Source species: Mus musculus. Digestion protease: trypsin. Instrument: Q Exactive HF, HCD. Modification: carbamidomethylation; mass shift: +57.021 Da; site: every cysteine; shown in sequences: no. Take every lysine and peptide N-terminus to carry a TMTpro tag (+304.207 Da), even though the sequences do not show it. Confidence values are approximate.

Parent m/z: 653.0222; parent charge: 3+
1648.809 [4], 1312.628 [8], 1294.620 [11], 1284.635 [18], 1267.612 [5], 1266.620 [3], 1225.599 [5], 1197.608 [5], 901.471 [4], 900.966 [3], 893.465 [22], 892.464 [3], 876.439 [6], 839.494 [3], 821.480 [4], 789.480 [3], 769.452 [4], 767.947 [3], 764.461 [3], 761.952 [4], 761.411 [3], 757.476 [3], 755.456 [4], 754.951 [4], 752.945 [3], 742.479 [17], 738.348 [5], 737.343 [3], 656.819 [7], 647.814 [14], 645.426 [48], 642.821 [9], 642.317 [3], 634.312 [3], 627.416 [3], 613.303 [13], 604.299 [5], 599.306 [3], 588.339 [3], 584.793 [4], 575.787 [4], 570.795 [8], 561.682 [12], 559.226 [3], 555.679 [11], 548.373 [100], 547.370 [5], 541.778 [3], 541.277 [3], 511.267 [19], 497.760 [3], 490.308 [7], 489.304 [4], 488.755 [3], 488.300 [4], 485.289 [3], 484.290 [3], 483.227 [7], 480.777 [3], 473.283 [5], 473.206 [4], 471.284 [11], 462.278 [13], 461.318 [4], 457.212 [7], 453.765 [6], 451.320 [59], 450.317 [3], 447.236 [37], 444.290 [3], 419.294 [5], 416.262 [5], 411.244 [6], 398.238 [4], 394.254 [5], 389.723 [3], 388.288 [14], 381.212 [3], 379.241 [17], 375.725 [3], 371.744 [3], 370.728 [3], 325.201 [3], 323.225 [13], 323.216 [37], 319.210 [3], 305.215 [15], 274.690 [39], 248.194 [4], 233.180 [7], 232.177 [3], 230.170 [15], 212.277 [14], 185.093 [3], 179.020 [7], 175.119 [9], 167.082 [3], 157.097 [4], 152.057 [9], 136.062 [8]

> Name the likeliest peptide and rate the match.
RTSEDTSSGSPPK
Match confidence: 99%

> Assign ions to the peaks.
157.097 = internal-SP-CO, 167.082 = internal-SP-H2O, 185.093 = internal-SP, 274.690 = y2++, 305.215 = whole tag, 323.216 = y3++, 325.201 = b3++, 381.212 = b4-NH3++, 389.723 = b4++, 447.236 = b5++, 451.320 = y1, 461.318 = b1, 488.755 = b6-H2O++, 497.760 = b6++, 541.277 = b7++, 541.778 = b7++ M+1, 548.373 = y2, 575.787 = b8-H2O++, 584.793 = b8++, 604.299 = b9-H2O++, 613.303 = b9++, 627.416 = y3-H2O, 645.426 = y3, 647.814 = b10-H2O++, 656.819 = b10++, 761.411 = b4-NH3, 789.480 = y5, 876.439 = b5-NH3, 893.465 = b5, 1197.608 = a9, 1225.599 = b9, 1284.635 = a10, 1294.620 = b10-H2O, 1312.628 = b10

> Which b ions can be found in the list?
b1, b3, b4, b5, b6, b7, b8, b9 and b10.

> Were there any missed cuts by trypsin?
Yes, 1; the enzyme did not cut after R1.